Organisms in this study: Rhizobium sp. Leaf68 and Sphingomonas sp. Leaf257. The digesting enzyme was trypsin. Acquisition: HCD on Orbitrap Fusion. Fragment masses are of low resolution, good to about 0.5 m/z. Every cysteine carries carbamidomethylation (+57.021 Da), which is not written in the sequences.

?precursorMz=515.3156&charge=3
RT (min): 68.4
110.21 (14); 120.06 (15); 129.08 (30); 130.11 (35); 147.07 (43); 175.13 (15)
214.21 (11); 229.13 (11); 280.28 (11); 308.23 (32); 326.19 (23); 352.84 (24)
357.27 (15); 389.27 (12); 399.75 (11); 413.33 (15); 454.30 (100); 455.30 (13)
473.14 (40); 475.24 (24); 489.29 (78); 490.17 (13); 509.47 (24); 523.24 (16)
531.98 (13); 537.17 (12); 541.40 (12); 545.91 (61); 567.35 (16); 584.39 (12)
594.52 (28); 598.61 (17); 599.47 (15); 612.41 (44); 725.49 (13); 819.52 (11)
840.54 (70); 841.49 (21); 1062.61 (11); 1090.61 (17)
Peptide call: RLGITAIDHIPPLK (confidence 99%)
PTMs: none
Elemental formula: C71H122N20O18
Share of listed intensity explained: 70%
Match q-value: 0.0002
Precursor neutral mass: 1542.925 Da
Marked peaks: 110.21 (imm H), 129.08 (a1 or y1-18), 130.11 (y1-17), 147.07 (y1), 352.84 (y6^2), 357.27 (y3), 454.30 (y4), 455.30 (y4+i), 489.29 (b9^2), 509.47 (prec-18^3), 523.24 (b5-18), 541.40 (b5), 545.91 (b10^2), 567.35 (y5), 584.39 (a6), 594.52 (b11^2), 612.41 (b6), 725.49 (b7), 819.52 (y7), 840.54 (b8), 841.49 (b8+i), 1090.61 (b10)